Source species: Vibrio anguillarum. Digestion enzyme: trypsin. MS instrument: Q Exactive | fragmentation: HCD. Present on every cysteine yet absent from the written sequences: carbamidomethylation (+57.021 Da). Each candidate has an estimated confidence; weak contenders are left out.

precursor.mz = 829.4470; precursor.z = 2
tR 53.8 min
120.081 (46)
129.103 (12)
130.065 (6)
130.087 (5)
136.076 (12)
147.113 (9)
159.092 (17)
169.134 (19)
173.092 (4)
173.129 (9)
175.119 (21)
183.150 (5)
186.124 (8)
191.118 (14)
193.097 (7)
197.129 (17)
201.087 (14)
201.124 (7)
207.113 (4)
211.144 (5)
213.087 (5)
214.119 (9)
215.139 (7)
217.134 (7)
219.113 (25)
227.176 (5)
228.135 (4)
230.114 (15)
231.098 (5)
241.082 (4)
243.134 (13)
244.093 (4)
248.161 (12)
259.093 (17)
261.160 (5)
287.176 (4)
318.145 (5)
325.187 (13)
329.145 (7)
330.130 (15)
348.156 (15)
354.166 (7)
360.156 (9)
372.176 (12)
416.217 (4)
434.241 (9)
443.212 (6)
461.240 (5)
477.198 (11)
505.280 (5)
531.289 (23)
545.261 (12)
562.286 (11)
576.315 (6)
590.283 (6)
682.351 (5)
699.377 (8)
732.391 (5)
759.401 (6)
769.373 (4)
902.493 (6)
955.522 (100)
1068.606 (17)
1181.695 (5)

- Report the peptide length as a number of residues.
  The peptide is 14 residues long.

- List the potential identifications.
  1) FAEELLPVLDNLER, confident, 99%

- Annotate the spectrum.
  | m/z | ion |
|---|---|
| 175.12 | y1 +R |
| 531.29 | y4 +NLE |
| 759.40 | y6 +LD |
| 955.52 | y8 +PV |
| 1068.61 | y9 +L |
| 1181.70 | y10 +L |
| 219.11 | b2 +FA |
| 348.16 | b3 +E |
| 477.20 | b4 +E |
| 590.28 | b5 +L |
| 191.12 | a2 |
| 562.29 | a5 |
| 169.13 | PV-CO internal |
| 173.09 | AE-CO internal |
| 183.15 | LP-CO internal |
| 197.13 | PV internal |
| 201.09 | AE internal |
| 211.14 | LP internal |
| 215.14 | EL-CO internal |
| 227.18 | LL internal |
| 228.14 | NL internal |
| 231.10 | EE-CO internal |
| 241.08 | EE-H2O internal |
| 243.13 | EL internal |
| 259.09 | EE internal |
| 330.13 | AEE internal |
| 354.17 | EEL-H2O internal |
| 372.18 | EEL internal |
| 443.21 | AEEL internal |
| 120.08 | immonium F |

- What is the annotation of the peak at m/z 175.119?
  m/z: 175.119 | Ion: y1 | Description: the last residue (R), charge 1+

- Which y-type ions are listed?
  y1, y4, y6, y8, y9 and y10.